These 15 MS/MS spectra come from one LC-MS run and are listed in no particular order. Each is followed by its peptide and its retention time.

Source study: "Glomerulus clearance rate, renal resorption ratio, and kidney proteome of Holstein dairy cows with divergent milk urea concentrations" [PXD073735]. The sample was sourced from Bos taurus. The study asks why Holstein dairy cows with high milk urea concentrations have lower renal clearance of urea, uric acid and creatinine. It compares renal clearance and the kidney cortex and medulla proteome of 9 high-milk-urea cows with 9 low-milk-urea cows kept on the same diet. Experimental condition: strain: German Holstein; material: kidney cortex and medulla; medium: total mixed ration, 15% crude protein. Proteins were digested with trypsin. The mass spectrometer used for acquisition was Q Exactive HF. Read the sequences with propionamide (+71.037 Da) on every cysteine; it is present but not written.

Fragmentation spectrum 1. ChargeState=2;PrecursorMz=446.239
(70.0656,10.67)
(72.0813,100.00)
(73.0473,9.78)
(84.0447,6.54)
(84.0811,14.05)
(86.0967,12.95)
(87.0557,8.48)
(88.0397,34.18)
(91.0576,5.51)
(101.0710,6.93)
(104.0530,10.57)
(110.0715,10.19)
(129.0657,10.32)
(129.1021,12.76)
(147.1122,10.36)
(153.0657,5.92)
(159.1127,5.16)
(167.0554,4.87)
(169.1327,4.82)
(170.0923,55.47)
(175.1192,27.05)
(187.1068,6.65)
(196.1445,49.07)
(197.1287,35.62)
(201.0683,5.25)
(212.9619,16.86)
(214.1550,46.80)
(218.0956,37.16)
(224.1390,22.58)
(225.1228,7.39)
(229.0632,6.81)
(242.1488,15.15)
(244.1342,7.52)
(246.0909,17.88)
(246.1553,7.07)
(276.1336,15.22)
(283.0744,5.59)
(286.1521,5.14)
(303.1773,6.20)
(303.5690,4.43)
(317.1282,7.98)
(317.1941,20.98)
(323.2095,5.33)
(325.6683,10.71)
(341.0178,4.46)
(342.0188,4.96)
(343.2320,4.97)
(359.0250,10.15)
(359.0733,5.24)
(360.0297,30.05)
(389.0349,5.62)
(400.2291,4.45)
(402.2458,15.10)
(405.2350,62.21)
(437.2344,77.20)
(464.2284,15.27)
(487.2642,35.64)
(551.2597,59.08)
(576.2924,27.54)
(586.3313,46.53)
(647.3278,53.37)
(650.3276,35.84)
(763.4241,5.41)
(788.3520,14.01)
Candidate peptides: {"QIVSM[+15.9949]AAR": "99%"}
Ions assigned: 72.0813: Imm-V, 84.0447: Imm-Q-NH3, 86.0967: Imm-L/I, 101.0710: a1, 104.0530: Imm-M, 159.1127: VS-CO internal, 175.1192: y1, 187.1068: VS internal, 214.1550: a2, 224.1390: b2-H2O, 225.1228: b2-NH3, 242.1488: b2, 244.1342: y5-CH4SO(2+), 246.1553: y2, 276.1336: y5(2+), 317.1941: y3, 323.2095: b3-H2O, 325.6683: y6(2+), 400.2291: y4-CH4SO, 437.2344: prec-H2O(2+), 464.2284: y4, 487.2642: y5-CH4SO, 551.2597: y5, 586.3313: y6-CH4SO, 650.3276: y6
Eluted at 14.4 min

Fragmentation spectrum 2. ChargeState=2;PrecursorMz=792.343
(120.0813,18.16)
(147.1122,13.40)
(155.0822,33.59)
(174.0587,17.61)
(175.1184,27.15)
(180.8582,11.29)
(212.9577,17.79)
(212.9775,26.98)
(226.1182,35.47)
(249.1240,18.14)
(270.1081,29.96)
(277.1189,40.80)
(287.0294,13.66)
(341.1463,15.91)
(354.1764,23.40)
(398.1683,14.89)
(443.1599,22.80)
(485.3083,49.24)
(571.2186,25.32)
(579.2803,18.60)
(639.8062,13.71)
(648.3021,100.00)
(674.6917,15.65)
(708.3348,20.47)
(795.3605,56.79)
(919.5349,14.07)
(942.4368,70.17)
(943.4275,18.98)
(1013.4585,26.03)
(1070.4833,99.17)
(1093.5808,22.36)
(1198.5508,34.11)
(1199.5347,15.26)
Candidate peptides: {"[+42.0106]-MDPGAGAFSEEQFR": "99%"}
Ions assigned: 120.0813: Imm-F, 155.0822: PG internal, 174.0587: b1, 175.1184: y1, 226.1182: PGA internal, 270.1081: DPG internal, 341.1463: DPGA internal, 354.1764: PGAGA internal, 443.1599: b4, 571.2186: b6, 579.2803: y4, 648.3021: y12(2+), 708.3348: y5, 795.3605: y6, 942.4368: y7, 1013.4585: y8, 1070.4833: y9, 1198.5508: y11
Eluted at 68.2 min

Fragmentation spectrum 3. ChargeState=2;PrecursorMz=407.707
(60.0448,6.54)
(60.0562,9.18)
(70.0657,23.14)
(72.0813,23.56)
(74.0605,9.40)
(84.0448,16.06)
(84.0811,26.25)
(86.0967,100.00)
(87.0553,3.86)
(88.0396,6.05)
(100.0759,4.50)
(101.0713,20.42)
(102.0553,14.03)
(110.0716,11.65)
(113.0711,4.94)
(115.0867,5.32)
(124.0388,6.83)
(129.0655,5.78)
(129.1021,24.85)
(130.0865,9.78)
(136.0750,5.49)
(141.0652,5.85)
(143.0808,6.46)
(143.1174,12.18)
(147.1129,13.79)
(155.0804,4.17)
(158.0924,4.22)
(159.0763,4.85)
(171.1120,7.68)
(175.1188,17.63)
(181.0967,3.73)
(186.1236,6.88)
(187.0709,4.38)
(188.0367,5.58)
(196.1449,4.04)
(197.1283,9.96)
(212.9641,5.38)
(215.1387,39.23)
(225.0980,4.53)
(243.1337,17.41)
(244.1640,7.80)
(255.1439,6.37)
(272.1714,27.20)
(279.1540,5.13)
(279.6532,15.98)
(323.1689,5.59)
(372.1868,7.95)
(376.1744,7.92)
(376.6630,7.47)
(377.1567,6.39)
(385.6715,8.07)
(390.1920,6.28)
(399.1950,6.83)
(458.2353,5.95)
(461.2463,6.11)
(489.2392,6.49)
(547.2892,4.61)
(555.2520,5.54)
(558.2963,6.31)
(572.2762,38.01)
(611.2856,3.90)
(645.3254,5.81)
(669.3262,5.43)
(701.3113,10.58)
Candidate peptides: {"LENGEPR": "98%"}
Ions assigned: 70.0657: Imm-P, 84.0448: Imm-E-H2O, 86.0967: Imm-L/I, 87.0553: Imm-N, 102.0553: Imm-E, 158.0924: y1-NH3, 159.0763: GE-CO internal, 175.1188: y1, 187.0709: GE internal, 215.1387: a2, 243.1337: b2, 255.1439: y2-NH3, 272.1714: y2, 399.1950: prec-NH3(2+), 458.2353: y4, 555.2520: y5-NH3, 572.2762: y5
Eluted at 9.9 min

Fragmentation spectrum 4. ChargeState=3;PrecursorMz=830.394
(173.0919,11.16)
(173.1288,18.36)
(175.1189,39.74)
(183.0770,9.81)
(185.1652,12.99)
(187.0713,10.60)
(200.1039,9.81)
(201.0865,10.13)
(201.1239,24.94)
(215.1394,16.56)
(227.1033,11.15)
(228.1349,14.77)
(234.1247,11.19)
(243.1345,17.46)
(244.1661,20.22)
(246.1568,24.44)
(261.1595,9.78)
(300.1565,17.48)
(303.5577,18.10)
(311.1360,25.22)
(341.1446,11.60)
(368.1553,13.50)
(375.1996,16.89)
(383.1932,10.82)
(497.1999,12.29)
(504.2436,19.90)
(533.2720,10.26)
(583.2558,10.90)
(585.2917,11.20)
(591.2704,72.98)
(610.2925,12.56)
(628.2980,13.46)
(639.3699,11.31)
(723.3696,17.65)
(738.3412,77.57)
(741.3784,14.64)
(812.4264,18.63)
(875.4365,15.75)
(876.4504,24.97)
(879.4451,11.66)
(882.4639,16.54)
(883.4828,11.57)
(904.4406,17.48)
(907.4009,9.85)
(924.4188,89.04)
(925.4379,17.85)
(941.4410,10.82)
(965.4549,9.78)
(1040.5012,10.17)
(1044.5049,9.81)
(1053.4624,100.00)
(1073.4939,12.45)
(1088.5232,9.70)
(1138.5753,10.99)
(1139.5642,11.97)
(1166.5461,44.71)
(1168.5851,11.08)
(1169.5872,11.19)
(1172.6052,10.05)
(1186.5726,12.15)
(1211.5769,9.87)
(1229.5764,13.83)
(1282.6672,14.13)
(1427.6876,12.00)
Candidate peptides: {"EAQGEILYSANFLEWFSEEAR": "99%"}
Ions assigned: 173.0919: a2, 175.1189: y1, 183.0770: b2-H2O, 187.0713: GE internal, 200.1039: AQ internal, 201.0865: b2, 215.1394: EI-CO internal, 243.1345: EI internal, 246.1568: y2, 261.1595: FL internal, 300.1565: GEI internal, 311.1360: b3-H2O, 368.1553: b4-H2O, 375.1996: y3, 497.1999: b5-H2O, 504.2436: y4, 591.2704: y5, 628.2980: b6, 723.3696: b7-H2O, 738.3412: y6, 741.3784: b7, 876.4504: a8, 904.4406: b8, 907.4009: y7-NH3, 924.4188: y7, 1044.5049: b10-H2O, 1053.4624: y8, 1166.5461: y9
Eluted at 85.2 min

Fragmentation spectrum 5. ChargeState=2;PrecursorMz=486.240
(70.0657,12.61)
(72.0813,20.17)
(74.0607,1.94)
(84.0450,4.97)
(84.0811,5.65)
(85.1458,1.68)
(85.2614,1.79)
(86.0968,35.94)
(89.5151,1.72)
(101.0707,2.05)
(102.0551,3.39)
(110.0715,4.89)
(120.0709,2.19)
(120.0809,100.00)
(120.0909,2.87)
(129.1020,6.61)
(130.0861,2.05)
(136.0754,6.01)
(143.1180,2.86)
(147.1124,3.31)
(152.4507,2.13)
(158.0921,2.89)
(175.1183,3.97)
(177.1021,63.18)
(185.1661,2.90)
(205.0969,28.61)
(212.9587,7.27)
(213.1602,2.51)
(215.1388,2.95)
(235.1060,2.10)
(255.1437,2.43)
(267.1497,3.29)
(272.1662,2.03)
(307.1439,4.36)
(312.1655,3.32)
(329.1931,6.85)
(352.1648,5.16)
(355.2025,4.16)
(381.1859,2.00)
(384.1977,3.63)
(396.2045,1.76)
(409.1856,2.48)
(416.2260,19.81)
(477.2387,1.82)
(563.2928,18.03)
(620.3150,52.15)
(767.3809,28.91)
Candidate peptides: {"GFFGFSGPR": "99%"}
Ions assigned: 70.0657: Imm-P, 120.0809: Imm-F, 158.0921: y1-NH3, 175.1183: y1, 177.1021: a2, 205.0969: b2, 235.1060: FS internal, 255.1437: y2-NH3, 312.1655: y3-NH3, 329.1931: y3, 352.1648: b3, 384.1977: y7(2+), 409.1856: b4, 416.2260: y4, 477.2387: prec-H2O(2+), 563.2928: y5, 620.3150: y6, 767.3809: y7
Eluted at 60.1 min

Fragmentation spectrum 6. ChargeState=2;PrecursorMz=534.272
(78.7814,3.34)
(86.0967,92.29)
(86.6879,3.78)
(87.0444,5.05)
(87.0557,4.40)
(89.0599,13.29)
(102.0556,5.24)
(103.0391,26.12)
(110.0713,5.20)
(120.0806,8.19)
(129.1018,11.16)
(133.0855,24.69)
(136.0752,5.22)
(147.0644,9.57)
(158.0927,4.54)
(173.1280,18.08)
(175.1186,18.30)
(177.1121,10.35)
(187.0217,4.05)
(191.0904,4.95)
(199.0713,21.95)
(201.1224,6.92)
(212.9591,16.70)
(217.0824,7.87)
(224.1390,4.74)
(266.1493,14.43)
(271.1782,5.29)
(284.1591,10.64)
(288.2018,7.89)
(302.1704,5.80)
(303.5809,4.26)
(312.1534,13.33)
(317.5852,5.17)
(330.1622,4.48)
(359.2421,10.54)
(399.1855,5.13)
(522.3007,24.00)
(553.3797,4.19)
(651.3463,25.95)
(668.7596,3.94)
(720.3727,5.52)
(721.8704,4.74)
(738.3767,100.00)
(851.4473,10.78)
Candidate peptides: {"[+42.0106]-SSLSEYALR": "99%"}
Ions assigned: 86.0967: Imm-L/I, 102.0556: a1, 136.0752: Imm-Y, 158.0927: y1-NH3, 173.1280: SL-CO internal, 175.1186: y1, 199.0713: b2-H2O, 201.1224: SL internal, 217.0824: b2, 271.1782: y2-NH3, 288.2018: y2, 302.1704: a3, 312.1534: b3-H2O, 330.1622: b3, 359.2421: y3, 399.1855: b4-H2O, 522.3007: y4, 651.3463: y5, 720.3727: y6-H2O, 738.3767: y6, 851.4473: y7
Eluted at 58.2 min

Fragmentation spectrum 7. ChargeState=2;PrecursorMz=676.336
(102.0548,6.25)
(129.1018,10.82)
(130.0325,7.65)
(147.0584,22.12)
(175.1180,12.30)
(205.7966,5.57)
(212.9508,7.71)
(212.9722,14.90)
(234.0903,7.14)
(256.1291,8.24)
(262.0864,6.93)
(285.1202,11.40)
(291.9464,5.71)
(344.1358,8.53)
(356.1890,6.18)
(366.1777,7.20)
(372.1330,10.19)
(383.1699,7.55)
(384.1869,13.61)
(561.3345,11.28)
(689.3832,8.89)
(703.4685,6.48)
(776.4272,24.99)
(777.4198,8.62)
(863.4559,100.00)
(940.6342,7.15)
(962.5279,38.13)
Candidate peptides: {"AGSCVSSQSTVVR": "99%"}
Ions assigned: 175.1180: y1, 234.0903: SC-CO internal, 262.0864: SC internal, 372.1330: b4-H2O, 561.3345: y5, 689.3832: y6, 776.4272: y7, 863.4559: y8, 962.5279: y9
Eluted at 20.2 min

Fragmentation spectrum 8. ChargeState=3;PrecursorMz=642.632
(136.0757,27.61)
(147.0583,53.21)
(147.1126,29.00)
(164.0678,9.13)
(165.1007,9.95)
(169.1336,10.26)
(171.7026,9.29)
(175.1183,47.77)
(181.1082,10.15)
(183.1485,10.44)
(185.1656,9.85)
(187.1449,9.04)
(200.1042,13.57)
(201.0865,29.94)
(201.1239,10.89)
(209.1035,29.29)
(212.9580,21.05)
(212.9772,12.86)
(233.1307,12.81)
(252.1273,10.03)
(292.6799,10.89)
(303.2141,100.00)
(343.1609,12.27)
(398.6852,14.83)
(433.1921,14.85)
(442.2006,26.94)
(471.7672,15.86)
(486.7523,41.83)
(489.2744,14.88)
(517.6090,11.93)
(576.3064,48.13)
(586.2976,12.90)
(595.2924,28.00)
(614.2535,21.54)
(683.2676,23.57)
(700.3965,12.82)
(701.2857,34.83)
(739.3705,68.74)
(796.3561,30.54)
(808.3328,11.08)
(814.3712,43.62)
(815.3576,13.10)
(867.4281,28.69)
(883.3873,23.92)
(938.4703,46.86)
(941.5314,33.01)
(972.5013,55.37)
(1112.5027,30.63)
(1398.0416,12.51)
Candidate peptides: {"HAEFESLCAQYSADKR": "99%"}
Ions assigned: 136.0757: Imm-Y, 175.1183: y1, 181.1082: a2, 200.1042: AQ internal, 201.0865: AE internal, 201.1239: SL internal, 209.1035: b2, 303.2141: y2, 398.6852: b7-H2O(2+), 489.2744: y4, 576.3064: y5, 614.2535: b5, 683.2676: b6-H2O, 701.2857: b6, 739.3705: y6, 796.3561: b7-H2O, 814.3712: b7, 867.4281: y7, 938.4703: y8, 1112.5027: y9
Eluted at 41.6 min

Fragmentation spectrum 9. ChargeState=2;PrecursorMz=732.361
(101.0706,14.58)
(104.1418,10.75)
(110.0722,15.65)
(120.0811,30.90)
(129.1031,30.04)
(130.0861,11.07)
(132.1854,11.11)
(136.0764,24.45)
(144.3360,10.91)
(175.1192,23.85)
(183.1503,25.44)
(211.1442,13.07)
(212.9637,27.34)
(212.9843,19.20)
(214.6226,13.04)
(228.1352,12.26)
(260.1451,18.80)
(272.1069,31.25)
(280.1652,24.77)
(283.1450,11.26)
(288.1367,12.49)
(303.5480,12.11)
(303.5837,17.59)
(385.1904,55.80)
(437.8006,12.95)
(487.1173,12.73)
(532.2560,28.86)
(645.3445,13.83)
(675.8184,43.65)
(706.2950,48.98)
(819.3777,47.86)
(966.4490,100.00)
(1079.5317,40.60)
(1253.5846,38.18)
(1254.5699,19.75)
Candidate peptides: {"LPCIFICENNR": "99%"}
Ions assigned: 120.0811: Imm-F, 175.1192: y1, 183.1503: a2, 211.1442: b2, 260.1451: CI-CO internal, 272.1069: PC internal, 288.1367: CI internal, 385.1904: b3, 532.2560: PCIF internal, 645.3445: b5, 675.8184: y10(2+), 706.2950: y5, 819.3777: y6, 966.4490: y7, 1079.5317: y8, 1253.5846: y9
Eluted at 62.4 min

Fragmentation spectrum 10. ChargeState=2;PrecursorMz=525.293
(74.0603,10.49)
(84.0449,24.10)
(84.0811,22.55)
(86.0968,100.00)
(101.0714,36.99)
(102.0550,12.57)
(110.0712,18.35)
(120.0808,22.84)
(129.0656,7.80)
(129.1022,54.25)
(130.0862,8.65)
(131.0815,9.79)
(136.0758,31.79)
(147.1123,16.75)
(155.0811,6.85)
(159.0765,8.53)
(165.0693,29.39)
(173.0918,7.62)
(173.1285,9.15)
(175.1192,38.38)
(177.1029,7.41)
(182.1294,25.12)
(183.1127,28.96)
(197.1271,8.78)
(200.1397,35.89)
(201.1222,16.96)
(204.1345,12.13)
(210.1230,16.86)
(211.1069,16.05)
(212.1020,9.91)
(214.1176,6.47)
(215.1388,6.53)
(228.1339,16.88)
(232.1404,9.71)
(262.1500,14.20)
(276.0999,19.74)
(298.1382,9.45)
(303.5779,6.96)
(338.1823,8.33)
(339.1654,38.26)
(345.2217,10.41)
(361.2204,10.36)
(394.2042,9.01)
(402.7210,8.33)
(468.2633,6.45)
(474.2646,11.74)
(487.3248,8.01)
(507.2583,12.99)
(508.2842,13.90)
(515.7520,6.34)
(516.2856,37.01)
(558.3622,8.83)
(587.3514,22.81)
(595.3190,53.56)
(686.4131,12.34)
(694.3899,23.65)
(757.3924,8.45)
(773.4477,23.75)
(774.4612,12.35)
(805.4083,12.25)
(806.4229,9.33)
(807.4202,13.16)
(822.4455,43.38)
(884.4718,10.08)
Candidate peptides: {"QVQVSFVSR": "99%"}
Ions assigned: 84.0449: Imm-Q-NH3, 101.0714: a1, 120.0808: Imm-F, 175.1192: y1, 200.1397: a2, 210.1230: b2-H2O, 211.1069: b2-NH3, 228.1339: b2, 262.1500: y2, 338.1823: b3-H2O, 339.1654: b3-NH3, 361.2204: y3, 402.7210: y7-H2O(2+), 508.2842: y4, 516.2856: prec-H2O(2+), 595.3190: y5, 694.3899: y6, 805.4083: y7-NH3, 822.4455: y7
Probable second peptide in the scan: M[+15.9949]QSVIELGR, 2+, precursor 524.78. Ions: 232.1404: y2, 276.0999: b2, 345.2217: y3, 474.2646: y4, 587.3514: y5, 773.4477: y7
Eluted at 40.8 min

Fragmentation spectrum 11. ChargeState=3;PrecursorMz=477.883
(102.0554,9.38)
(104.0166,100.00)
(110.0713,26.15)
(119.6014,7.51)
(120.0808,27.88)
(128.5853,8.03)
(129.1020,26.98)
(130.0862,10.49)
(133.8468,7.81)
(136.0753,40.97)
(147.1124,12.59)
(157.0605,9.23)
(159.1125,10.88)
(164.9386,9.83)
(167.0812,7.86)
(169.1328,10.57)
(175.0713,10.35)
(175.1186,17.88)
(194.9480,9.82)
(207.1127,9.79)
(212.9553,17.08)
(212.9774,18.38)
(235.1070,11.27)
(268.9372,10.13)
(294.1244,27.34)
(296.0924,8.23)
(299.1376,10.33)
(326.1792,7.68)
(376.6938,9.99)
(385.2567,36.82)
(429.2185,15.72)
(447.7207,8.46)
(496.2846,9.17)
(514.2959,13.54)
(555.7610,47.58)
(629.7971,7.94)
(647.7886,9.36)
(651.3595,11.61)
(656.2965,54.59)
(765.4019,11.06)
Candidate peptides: {"CFSEENHEPLR": "99%"}
Ions assigned: 102.0554: Imm-E, 110.0713: Imm-H, 120.0808: Imm-F, 175.1186: y1, 294.1244: a2, 326.1792: y5(2+), 385.2567: y3, 447.7207: y7(2+), 496.2846: y4-H2O, 514.2959: y4, 555.7610: y9(2+), 651.3595: y5, 765.4019: y6
Eluted at 27.5 min

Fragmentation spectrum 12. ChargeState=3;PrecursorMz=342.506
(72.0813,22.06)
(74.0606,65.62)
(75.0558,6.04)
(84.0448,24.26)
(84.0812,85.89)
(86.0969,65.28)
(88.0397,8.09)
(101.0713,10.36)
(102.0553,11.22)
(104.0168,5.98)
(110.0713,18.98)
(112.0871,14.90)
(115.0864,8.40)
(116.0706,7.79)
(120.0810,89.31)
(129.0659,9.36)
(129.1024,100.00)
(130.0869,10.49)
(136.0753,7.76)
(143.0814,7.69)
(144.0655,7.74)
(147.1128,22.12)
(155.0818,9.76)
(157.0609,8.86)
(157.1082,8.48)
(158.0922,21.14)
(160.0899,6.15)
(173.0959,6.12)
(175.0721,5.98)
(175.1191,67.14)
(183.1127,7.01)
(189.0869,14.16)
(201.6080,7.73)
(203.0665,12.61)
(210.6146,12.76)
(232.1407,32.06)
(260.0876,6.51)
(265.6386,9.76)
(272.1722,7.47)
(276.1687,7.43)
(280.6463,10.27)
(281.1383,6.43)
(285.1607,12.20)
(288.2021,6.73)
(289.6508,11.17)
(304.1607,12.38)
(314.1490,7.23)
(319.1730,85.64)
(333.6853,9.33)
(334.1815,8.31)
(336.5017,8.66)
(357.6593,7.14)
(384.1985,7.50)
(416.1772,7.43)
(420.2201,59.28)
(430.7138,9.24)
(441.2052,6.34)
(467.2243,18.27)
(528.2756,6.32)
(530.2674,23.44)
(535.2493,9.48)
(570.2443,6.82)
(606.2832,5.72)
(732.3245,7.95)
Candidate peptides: {"FKSDGATSGR": "98%"}
Ions assigned: 74.0606: Imm-T, 84.0812: Imm-K-NH3, 88.0397: Imm-D, 112.0871: Imm-R-NH3, 120.0810: Imm-F, 157.1082: y1-H2O, 158.0922: y1-NH3, 160.0899: y3(2+), 175.1191: y1, 201.6080: y4-H2O(2+), 210.6146: y4(2+), 232.1407: y2, 260.0876: SDG internal, 265.6386: y6-H2O(2+), 276.1687: b2, 319.1730: y3, 336.5017: prec-H2O(3+), 420.2201: y4, 430.7138: y9-H2O(2+), 530.2674: y6-H2O, 535.2493: b5, 606.2832: b6, 732.3245: y8-H2O
Eluted at 8.8 min

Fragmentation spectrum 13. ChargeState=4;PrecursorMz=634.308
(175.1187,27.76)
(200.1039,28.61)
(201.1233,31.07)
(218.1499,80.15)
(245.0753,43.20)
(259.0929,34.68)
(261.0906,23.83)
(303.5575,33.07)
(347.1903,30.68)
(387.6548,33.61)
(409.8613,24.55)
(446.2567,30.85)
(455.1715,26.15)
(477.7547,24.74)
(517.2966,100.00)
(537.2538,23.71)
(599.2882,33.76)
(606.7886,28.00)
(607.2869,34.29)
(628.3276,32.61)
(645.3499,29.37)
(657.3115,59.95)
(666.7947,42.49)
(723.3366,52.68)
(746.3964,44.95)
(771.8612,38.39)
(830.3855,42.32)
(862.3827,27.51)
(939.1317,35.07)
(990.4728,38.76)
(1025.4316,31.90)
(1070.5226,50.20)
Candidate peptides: {"MEKEESKPQACLVDETQAVEAK": "99%"}
Ions assigned: 201.1233: y2-NH3, 218.1499: y2, 245.0753: DE internal, 259.0929: EE internal, 261.0906: b2, 347.1903: y3, 446.2567: y4, 517.2966: y5, 628.3276: y6-NH3, 645.3499: y6, 666.7947: b11(2+), 723.3366: b12(2+), 746.3964: y7, 830.3855: b14(2+), 862.3827: b7, 990.4728: y9
Eluted at 40.7 min

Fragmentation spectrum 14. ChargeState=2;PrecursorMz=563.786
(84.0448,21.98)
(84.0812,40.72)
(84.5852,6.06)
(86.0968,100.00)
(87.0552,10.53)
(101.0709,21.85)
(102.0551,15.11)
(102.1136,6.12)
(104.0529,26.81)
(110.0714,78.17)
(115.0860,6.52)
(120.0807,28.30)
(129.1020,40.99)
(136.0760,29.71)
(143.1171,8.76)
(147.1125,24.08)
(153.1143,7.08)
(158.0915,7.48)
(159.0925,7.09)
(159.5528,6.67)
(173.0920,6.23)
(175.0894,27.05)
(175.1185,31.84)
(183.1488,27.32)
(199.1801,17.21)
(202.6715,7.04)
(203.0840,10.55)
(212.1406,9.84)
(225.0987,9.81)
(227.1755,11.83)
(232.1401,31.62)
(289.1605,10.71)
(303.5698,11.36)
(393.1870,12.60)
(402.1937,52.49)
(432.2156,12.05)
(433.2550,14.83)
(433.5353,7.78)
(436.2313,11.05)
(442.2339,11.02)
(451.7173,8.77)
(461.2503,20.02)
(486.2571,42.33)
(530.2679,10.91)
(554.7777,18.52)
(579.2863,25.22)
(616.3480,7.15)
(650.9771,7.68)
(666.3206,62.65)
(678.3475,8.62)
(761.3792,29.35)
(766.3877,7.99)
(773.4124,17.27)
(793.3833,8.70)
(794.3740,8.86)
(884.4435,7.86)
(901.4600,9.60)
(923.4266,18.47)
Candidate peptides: {"[-17.0265]-QLVHSFAEGR": "99%"}
Ions assigned: 84.0448: a1, 86.0968: Imm-L/I, 101.0709: Imm-Q, 102.0551: Imm-E, 110.0714: Imm-H, 120.0807: Imm-F, 158.0915: y1-NH3, 175.1185: y1, 225.0987: HS internal, 232.1401: y2, 393.1870: y7-H2O(2+), 402.1937: y7(2+), 432.2156: y4, 433.2550: a4, 461.2503: b4, 530.2679: b5-H2O, 554.7777: prec-H2O(2+), 579.2863: y5, 666.3206: y6, 766.3877: b7, 884.4435: y8-H2O
Eluted at 47.2 min

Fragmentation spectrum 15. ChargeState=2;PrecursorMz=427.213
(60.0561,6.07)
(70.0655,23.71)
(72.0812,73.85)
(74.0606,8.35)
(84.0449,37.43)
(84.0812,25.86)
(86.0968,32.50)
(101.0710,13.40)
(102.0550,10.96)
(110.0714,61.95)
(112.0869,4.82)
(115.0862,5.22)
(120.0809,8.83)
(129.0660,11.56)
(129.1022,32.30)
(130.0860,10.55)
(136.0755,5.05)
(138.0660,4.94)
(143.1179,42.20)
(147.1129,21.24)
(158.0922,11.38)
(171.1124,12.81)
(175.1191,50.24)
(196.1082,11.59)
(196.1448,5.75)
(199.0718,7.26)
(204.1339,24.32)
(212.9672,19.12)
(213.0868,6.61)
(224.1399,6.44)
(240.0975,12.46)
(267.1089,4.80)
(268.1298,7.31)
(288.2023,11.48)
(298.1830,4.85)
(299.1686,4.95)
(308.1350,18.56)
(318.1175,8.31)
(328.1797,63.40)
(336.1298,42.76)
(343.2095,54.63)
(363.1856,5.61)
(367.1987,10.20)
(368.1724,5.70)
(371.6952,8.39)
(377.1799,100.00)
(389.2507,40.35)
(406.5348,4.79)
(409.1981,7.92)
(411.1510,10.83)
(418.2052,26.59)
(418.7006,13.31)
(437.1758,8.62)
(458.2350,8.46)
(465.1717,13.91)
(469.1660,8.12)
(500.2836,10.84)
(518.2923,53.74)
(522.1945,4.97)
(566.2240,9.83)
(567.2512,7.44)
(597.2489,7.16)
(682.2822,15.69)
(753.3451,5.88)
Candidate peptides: {"[-17.0265]-QSHETIR": "99%"}
Ions assigned: 74.0606: Imm-T, 84.0449: a1, 86.0968: Imm-L/I, 101.0710: Imm-Q, 102.0550: Imm-E, 110.0714: Imm-H, 112.0869: Imm-R-NH3, 158.0922: y1-NH3, 175.1191: y1, 199.0718: b2, 267.1089: HE internal, 288.2023: y2, 308.1350: a3, 318.1175: b3-H2O, 328.1797: y5(2+), 336.1298: b3, 363.1856: y6-NH3(2+), 371.6952: y6(2+), 389.2507: y3, 418.2052: prec-H2O(2+), 418.7006: prec-NH3(2+), 437.1758: a4, 465.1717: b4, 500.2836: y4-H2O, 518.2923: y4, 566.2240: b5
Eluted at 12.1 min